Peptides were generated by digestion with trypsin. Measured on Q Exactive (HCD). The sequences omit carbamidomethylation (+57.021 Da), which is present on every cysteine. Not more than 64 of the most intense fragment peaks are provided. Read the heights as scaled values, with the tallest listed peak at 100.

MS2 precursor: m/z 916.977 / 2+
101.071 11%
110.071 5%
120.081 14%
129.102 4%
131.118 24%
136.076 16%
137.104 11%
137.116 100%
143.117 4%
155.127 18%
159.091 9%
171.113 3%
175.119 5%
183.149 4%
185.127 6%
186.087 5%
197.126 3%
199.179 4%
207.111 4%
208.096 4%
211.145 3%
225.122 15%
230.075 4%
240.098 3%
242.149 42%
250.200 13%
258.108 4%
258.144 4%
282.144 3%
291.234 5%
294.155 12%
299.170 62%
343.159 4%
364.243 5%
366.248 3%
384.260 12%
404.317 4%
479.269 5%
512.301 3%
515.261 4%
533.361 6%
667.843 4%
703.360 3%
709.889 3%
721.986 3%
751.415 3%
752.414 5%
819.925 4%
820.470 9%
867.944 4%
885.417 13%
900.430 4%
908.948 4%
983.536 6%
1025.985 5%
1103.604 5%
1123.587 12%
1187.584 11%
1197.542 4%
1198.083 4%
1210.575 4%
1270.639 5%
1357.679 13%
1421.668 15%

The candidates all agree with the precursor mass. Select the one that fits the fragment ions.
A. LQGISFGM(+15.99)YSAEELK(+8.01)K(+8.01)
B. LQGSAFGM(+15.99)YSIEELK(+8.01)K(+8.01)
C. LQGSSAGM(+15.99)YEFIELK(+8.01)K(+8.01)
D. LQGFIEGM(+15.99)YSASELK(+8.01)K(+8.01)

LQGISFGM(+15.99)YSAEELK(+8.01)K(+8.01), option A. Tally of matched b and y ions: 11 for A, 6 for B, 6 for C and 6 for D.

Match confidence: 99%
Annotated peaks:
mz,ion
137.116,y(1)-H2O
299.170,b(3)
242.149,b(2)
155.127,y(1)
136.076,imm Y
225.122,b(2)-NH3
1421.668,y(12)
120.081,imm F
1123.587,y(10)-CH4SO
101.071,imm Q
1187.584,y(10)
820.470,y(7)
533.361,y(4)
983.536,y(8)
291.234,y(2)
667.843,y(11)++
258.144,internal-GIS
404.317,y(3)
282.144,b(3)-NH3